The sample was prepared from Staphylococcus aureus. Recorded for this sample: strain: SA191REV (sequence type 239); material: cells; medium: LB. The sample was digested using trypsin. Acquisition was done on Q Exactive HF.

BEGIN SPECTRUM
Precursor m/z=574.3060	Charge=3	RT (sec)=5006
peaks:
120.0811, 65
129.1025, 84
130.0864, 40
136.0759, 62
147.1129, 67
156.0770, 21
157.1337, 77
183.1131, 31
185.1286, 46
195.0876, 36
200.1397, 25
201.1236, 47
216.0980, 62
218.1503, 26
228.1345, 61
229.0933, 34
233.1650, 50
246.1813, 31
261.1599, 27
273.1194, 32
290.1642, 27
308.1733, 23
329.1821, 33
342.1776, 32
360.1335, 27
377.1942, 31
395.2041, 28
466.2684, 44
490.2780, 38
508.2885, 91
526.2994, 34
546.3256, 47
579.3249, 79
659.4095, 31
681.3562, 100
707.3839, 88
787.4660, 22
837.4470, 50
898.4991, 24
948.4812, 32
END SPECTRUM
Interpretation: ALLNNMVQGVSQGYVK (very likely, 90%)
PTMs: none; Monoisotopic mass: 1719.8978 Da; Bond coverage: 7 of 15; Observed mass: 1719.896 Da; Order not shown by the fragments: A1-L2, L3-N5, M6-Q8, G9-V10, S11-Q12, G13-Y14
Assigned peaks: [(129.10, "y1-H2O+"), (130.09, "y1-NH3+"), (136.08, "imm Y"), (147.11, "y1+"), (157.13, "a2+"), (185.13, "b2+"), (246.18, "y2+"), (273.12, "int(SQG)"), (342.18, "int(LNN)"), (360.13, "int(NNM)"), (466.27, "y4+"), (508.29, "b5-H2O+"), (526.30, "b5+"), (681.36, "y6+"), (837.45, "y8+"), (948.48, "y9-NH3+")]
Probable second peptide in the scan: HGLSLAQVQQITNLAK (3+), giving b2+ 195.09, y2+ 218.15, b3+ 308.17, b4+ 395.20, y5+ 546.33, b6+ 579.32, y6+ 659.41, b7+ 707.38, y7+ 787.47